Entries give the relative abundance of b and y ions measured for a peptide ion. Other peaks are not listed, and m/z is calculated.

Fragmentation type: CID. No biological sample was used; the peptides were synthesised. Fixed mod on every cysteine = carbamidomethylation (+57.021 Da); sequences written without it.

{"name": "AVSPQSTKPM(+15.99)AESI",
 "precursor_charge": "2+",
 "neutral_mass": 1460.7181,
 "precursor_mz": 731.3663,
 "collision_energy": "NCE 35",
 "peaks": [[219.134, 2, "y2"], [348.177, 4, "y3"], [355.198, 1, "b4"], [419.214, 3, "y4"], [483.256, 7, "b5"], [522.263, 1, "b10++"], [554.271, 1, "y10++"], [557.782, 1, "b11++"], [570.288, 3, "b6"], [602.798, 100, "y11++"], [622.303, 23, "b12++"], [646.314, 48, "y12++"], [663.302, 24, "y6"], [665.819, 9, "b13++"], [671.336, 7, "b7"], [791.397, 11, "y7"], [799.431, 15, "b8"], [892.444, 3, "y8"], [896.484, 2, "b9"], [979.477, 9, "y9"], [1043.519, 5, "b10"], [1114.556, 3, "b11"], [1204.588, 4, "y11"], [1243.599, 3, "b12"]]}